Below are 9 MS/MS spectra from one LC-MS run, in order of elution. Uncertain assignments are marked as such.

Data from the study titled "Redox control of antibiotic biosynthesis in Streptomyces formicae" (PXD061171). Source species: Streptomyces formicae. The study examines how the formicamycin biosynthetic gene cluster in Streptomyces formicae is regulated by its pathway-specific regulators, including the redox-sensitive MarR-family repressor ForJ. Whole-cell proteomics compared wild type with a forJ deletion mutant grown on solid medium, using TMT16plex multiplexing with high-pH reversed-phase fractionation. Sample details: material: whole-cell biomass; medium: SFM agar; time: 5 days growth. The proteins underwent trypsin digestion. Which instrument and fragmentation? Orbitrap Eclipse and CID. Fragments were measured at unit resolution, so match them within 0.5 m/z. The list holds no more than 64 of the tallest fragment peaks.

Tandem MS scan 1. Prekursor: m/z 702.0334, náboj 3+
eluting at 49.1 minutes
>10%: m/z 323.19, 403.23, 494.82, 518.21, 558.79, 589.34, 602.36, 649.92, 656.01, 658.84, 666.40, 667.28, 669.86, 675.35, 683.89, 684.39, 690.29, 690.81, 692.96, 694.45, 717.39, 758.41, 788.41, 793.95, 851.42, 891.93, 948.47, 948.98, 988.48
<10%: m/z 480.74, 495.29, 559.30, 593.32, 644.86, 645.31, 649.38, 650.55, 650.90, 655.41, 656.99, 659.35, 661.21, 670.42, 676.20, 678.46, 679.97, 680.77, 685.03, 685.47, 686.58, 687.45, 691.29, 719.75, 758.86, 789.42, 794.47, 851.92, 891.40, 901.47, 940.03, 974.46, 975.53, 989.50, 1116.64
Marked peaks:
y4: 403.23
y5: 518.21
y6: 589.34
y7: 717.39
y8: 788.41
y9: 901.47
y10: 988.48
b8^2: 602.36
b9^2: 658.84
b10^2: 694.45
b11^2: 758.41
b12^2: 793.95
b13^2: 851.42
b9-H2O^2: 649.92
y10^2 or b6^2: 494.82
y11^2 or b7^2: 558.79
y8 13C: 789.42
y10 13C: 989.50
What it could be:
1. (+304.21)-AHLSQFQSIAQAN(+0.98)GGNR (98%)
Elemental formula: C83[13C]7H143N27[15N]2O29
Error: +0.1 ppm
Residues the ladder does not order: A1-Q7, G14-R17

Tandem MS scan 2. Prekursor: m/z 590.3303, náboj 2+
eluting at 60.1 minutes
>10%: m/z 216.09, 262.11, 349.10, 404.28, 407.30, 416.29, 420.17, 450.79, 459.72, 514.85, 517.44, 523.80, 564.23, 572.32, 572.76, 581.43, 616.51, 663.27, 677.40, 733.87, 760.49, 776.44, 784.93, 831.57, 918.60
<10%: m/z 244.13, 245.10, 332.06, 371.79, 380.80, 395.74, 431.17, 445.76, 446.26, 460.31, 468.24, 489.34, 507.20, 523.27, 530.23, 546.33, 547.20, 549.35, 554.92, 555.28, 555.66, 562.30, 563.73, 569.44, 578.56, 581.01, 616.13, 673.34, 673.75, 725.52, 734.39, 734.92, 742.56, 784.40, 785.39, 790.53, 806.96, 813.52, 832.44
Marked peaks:
y2: 262.11
y3: 349.10
y4: 420.17
y5: 507.20
y6: 564.23
y7: 663.27
y8: 776.44
b1: 404.28
b2: 517.44
b3: 616.51
b4: 673.34
b5: 760.49
b6: 831.57
b7: 918.60
y2-H2O: 244.13
y3-NH3: 332.06
b5-H2O: 742.56
b6-H2O: 813.52
a2: 489.34
prec-H2O^2: 581.43
b6 13C: 832.44
What it could be:
1. (+304.21)-VLVGSASQD (99%)
Elemental formula: C44[13C]7H87N11[15N]2O18
Error: -0.6 ppm
Residues the ladder does not order: Q8-D9

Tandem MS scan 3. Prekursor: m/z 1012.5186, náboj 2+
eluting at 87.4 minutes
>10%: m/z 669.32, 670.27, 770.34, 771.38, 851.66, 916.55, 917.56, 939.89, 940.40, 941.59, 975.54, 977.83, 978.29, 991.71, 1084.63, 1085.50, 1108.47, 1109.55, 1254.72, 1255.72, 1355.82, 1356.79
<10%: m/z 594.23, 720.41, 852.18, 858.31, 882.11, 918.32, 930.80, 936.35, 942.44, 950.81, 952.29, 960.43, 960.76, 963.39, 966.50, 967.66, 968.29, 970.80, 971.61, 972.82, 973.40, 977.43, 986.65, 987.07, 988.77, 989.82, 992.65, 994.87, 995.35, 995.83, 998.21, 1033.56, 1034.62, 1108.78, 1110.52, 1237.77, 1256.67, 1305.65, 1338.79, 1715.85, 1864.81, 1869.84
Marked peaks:
y6: 669.32
y7: 770.34
y9: 940.40
y11: 1108.47
b4: 720.41
b6: 916.55
b8: 1084.63
b10: 1254.72
b11: 1355.82
b10-NH3: 1237.77
b11-NH3: 1338.79
b6 13C: 917.56
y9 13C: 941.59
What it could be:
1. (+304.21)-VDNSPVPAGITPDFYAG (80%)

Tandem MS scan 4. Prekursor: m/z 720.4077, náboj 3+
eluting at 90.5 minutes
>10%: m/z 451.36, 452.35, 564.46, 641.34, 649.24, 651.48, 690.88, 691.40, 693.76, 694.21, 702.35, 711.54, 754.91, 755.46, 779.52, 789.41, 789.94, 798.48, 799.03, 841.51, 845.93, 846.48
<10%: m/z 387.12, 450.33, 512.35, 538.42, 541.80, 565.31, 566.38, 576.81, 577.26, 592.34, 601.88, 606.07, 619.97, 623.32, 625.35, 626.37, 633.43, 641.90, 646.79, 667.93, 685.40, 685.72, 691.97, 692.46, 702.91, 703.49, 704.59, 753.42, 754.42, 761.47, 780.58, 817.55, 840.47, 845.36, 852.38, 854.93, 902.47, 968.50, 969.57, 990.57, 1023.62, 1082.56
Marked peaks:
y1: 451.36
y2: 564.46
y3: 651.48
y5: 779.52
b6: 1023.62
b7^2: 576.81
b8^2: 641.34
b9^2: 690.88
b11^2: 754.91
b12^2: 798.48
b13^2: 854.93
y3-H2O: 633.43
y5-H2O: 761.47
b12-H2O^2: 789.41
b13-H2O^2: 845.93
y1 13C: 452.35
y2 13C: 565.31
y5 13C: 780.58
What it could be:
1. (+304.21)-VYELDVEEVGASLK(+304.21) (90%)
Elemental formula: C85[13C]14H161N17[15N]4O31
Error: -0.3 ppm
Residues the ladder does not order: V1-V6, G10-A11

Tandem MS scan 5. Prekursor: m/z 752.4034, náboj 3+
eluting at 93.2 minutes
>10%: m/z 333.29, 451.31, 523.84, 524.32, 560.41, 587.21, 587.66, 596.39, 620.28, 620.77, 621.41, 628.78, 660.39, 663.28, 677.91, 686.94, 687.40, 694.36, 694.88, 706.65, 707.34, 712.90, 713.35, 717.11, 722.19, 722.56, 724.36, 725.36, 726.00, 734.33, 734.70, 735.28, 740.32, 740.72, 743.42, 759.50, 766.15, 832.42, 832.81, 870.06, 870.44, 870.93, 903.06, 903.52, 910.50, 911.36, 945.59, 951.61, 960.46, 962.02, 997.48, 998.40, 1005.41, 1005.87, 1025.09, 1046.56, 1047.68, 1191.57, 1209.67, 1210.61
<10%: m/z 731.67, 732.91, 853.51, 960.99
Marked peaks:
y6: 713.35
y12: 1209.67
b3: 660.39
b4: 759.50
b6: 945.59
b7: 1046.56
b7^2: 523.84
b11^2: 686.94
b14^2: 853.51
b16^2: 960.46
b17^2: 1025.09
b16-H2O^2: 951.61
b7 13C: 1047.68
y12 13C: 1210.61
What it could be:
1. (+304.21)-LELVGETPAGTGIYTIEST (90%)
Elemental formula: C94[13C]7H164N20[15N]2O35
Error: -0.9 ppm
Residues the ladder does not order: L1-L3, G5-E6, P8-T11, G12-I13, T15-I16, S18-T19

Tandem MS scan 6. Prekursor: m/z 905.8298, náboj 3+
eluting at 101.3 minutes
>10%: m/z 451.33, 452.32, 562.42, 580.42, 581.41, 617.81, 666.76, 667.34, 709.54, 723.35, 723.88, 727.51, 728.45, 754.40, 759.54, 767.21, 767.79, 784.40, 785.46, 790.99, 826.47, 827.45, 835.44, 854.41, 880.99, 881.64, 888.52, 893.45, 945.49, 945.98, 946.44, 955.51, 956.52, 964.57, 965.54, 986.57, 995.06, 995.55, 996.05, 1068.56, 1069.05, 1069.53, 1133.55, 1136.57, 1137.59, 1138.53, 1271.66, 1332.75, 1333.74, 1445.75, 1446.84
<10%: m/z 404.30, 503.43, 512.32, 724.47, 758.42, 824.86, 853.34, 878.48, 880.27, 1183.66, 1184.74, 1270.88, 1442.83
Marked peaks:
y1: 451.33
y2: 580.42
y3: 727.51
y4: 826.47
y5: 955.51
y7: 1183.66
y8: 1270.88
b1: 404.30
b2: 503.43
b5: 893.45
b6: 964.57
b8: 1136.57
b9^2: 617.81
b10: 1332.75
b10^2: 667.34
b11: 1445.75
b11^2: 723.88
b12^2: 767.21
b14^2: 880.99
b15^2: 945.98
b16^2: 995.06
b17^2: 1069.05
b18^2: 1133.55
y1 13C: 452.32
y2 13C: 581.41
y3 13C: 728.45
y4 13C: 827.45
y5 13C: 956.52
b6 13C: 965.54
b8 13C: 1137.59
y7 13C: 1184.74
b10 13C: 1333.74
b11 13C: 1446.84
What it could be:
1. (+304.21)-VVFDQAGDPVLSDIEVFEK(+304.21) (99%)
Elemental formula: C112[13C]14H197N23[15N]4O38
Error: +0.4 ppm
Residues the ladder does not order: F3-Q5, G7-D8, D13-I14

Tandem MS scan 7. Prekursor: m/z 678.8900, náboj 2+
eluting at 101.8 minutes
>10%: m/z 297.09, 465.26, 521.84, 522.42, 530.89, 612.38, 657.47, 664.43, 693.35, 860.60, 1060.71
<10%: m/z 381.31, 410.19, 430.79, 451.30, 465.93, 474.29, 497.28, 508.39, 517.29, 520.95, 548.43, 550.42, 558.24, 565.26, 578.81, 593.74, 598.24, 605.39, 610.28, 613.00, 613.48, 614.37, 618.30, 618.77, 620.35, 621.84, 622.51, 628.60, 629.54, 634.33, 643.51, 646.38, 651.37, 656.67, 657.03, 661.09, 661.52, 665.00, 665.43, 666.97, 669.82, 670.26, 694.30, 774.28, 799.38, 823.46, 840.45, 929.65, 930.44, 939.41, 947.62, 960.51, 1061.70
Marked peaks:
y2: 297.09
y3: 410.19
y4: 497.28
y6: 693.35
y7: 840.45
y8: 939.41
b2: 517.29
b3: 664.43
b5: 860.60
b6: 947.62
b7: 1060.71
b6-H2O: 929.65
prec-H2O^2: 669.82
y6 13C: 694.30
b7 13C: 1061.70
What it could be:
1. (+304.21)-IVFPVSIYD (99%)
Elemental formula: C60[13C]7H102N10[15N]2O17
Error: -0.5 ppm
Residues the ladder does not order: P4-V5, Y8-D9

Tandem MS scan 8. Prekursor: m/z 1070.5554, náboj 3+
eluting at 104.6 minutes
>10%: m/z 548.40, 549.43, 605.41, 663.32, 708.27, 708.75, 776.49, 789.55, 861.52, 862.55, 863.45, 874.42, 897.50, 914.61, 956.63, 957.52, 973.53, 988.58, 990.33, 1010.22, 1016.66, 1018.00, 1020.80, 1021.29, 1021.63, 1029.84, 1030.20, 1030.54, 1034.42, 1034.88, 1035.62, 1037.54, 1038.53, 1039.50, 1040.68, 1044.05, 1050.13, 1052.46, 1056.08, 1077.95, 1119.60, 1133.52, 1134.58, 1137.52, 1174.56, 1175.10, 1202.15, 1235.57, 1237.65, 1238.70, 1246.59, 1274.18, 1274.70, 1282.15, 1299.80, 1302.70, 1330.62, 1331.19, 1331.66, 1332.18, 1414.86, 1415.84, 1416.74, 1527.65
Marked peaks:
y5: 548.40
y6: 663.32
y10: 1137.52
y16^2: 897.50
y18^2: 1018.00
b6: 861.52
b10: 1302.70
b11: 1415.84
b22^2: 1331.66
y9-NH3: 973.53
y10-H2O: 1119.60
y5 13C: 549.43
b11 13C: 1416.74
What it could be:
1. (+304.21)-DTGIGIPSEQLPVIFEAFQQADGTTNR at M+1 (90%)
Elemental formula: C135[13C]7H223N35[15N]2O47
Residues the ladder does not order: D1-I6, P7-E9, P12-A17, F18-A21, G23-R27

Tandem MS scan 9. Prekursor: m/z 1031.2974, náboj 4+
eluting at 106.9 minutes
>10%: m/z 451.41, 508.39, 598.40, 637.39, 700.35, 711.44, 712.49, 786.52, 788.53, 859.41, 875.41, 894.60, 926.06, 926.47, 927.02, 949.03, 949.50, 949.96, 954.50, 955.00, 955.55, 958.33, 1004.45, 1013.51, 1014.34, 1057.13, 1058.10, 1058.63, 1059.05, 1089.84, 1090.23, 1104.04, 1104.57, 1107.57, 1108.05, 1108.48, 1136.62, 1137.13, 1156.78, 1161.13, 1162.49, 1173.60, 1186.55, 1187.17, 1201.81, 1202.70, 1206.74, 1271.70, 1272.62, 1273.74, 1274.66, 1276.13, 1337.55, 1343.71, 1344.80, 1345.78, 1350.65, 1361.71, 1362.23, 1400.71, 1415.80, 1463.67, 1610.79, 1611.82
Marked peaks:
y1: 451.41
y2: 508.39
y3: 637.39
y11^2: 711.44
y15^2: 875.41
y16^2: 926.06
y17^2: 954.50
y18^2: 1004.45
y20^2: 1104.04
y23^2: 1276.13
y25^2: 1361.71
b9: 1173.60
b13^2: 786.52
b18^2: 1058.10
b19^2: 1108.05
b21^2: 1186.55
b23^2: 1271.70
b25^2: 1350.65
What it could be:
1. (+304.21)-VLGGEAQDVLIDGETIEAVGTGLSAEGAEVVEAEGK(+304.21) at M+1 (90%)
Elemental formula: C165[13C]14H296N40[15N]4O65
Residues the ladder does not order: V1-V9, D12-G13, E14-I16, E17-A18, G22-L23, S24-A25, E26-A33